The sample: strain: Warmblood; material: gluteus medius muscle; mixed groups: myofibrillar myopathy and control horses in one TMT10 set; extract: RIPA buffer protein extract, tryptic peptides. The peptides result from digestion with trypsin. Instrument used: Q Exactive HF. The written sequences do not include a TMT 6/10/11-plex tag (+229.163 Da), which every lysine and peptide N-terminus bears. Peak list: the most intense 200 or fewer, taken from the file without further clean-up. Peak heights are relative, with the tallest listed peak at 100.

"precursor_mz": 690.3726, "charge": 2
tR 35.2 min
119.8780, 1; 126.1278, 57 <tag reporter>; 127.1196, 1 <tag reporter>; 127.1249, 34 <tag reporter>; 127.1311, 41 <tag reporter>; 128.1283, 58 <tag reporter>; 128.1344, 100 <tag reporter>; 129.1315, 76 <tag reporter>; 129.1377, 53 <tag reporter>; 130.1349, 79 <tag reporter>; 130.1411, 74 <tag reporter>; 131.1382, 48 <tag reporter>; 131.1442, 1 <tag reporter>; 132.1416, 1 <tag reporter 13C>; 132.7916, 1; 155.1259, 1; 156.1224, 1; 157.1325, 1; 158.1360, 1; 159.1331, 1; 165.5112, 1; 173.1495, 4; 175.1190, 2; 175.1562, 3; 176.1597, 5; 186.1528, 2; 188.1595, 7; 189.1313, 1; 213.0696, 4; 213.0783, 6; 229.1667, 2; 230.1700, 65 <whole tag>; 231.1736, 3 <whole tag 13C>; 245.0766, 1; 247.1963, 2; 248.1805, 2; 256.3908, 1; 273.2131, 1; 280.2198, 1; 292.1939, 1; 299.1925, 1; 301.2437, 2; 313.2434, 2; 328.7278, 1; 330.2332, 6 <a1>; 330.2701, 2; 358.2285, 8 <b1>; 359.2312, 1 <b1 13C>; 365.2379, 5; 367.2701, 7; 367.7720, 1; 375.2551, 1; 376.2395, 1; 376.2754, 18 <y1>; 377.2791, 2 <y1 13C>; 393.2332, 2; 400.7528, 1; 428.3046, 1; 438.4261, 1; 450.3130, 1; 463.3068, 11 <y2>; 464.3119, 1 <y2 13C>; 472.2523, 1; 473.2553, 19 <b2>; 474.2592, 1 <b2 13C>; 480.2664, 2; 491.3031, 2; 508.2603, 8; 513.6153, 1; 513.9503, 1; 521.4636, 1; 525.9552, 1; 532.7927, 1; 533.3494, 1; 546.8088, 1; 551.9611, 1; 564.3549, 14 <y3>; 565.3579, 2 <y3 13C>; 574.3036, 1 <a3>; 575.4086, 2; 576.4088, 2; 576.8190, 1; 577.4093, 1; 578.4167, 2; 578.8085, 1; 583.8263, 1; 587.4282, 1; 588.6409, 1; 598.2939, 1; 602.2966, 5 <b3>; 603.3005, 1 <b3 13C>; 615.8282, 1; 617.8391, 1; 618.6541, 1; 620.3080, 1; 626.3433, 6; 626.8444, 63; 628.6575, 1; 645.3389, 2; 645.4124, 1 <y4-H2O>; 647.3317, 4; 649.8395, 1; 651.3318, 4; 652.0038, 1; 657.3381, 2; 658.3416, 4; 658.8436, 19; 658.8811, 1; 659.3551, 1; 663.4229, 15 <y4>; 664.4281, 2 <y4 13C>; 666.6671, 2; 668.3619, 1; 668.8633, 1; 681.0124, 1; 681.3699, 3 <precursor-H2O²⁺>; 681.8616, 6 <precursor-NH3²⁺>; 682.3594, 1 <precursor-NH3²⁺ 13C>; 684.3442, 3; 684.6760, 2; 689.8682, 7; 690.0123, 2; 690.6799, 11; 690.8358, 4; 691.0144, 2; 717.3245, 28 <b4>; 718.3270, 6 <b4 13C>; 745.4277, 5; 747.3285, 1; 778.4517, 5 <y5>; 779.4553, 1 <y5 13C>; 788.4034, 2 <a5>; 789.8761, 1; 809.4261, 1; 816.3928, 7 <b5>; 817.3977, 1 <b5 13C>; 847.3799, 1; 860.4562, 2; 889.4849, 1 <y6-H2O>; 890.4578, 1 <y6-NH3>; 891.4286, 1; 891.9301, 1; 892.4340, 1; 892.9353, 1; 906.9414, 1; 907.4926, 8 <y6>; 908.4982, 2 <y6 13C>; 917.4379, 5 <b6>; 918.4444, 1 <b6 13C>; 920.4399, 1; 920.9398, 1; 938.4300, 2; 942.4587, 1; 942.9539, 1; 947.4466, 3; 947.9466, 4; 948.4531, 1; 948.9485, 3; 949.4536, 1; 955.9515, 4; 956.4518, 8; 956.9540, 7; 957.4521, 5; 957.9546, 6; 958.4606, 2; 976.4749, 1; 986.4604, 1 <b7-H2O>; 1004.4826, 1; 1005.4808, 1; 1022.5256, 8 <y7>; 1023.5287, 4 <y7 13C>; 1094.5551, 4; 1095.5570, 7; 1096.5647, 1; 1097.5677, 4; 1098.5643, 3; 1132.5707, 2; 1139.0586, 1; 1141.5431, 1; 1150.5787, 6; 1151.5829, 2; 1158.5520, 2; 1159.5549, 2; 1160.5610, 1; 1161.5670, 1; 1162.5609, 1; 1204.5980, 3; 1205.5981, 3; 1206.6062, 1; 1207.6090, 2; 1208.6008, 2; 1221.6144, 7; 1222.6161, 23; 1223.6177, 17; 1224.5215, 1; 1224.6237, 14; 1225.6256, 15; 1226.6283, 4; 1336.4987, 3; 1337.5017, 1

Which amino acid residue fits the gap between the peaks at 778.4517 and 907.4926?
Subtraction gives 129.0409, which matches the residue mass of glutamate (E) (129.0426).

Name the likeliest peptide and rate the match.
QDEDVTSK 99%

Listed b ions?
b1, b2, b3, b4, b5 and b6.